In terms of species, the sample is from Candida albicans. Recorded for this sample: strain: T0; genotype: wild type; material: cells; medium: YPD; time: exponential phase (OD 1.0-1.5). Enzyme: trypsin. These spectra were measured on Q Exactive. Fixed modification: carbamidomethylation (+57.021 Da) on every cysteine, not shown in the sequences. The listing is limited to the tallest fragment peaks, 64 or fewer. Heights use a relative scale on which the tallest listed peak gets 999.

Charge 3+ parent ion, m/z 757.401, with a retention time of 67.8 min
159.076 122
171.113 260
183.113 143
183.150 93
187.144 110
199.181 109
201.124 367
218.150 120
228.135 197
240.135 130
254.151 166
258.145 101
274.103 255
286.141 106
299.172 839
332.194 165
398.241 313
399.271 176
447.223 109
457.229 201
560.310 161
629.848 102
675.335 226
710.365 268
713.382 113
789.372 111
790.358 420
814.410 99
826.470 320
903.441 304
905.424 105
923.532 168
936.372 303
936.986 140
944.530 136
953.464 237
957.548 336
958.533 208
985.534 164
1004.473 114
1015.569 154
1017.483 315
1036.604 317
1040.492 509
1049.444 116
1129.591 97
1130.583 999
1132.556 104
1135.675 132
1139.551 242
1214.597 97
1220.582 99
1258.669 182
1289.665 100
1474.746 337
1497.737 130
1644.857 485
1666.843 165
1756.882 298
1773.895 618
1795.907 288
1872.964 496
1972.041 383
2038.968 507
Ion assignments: 218.15 -> y2 +AK; 332.19 -> y3 +N; 447.22 -> y4 +N[Deamidated]; 560.31 -> y5 +L; 675.34 -> y6 +D; 790.36 -> y7 +D; 903.44 -> y8 +I; 1017.48 -> y9 +N; 1130.58 -> y10 +L; 1258.67 -> y11 +K; 1474.75 -> y13 +SE; 1644.86 -> y15 +GL; 1773.90 -> y16 +E; 1872.96 -> y17 +V; 936.99 -> y17++; 1972.04 -> y18 +V; 171.11 -> b2 +GI; 299.17 -> b3 +Q; 398.24 -> b4 +V; 201.12 -> y2-NH3; 814.41 -> y15-NH3++; 1756.88 -> y16-NH3; 228.14 -> int. QV; 240.14 -> int. EK-H2O; 258.15 -> int. EK; 286.14 -> int. VEG; 457.23 -> int. IDDL
Top candidate: GIQVVEGLSEKLNIDDLN[Deamidated]NAK
P(correct): 0.95
Mods: deamidation on N18
Elemental formula: C97H164N26O36
Monoisotopic mass: 2269.1802 Da
Intensity explained: 55%
Organism: Candida albicans
Measured neutral mass: 2269.181 Da
Order taken from the database: G1-I2, G7-L8, S9-E10, A20-K21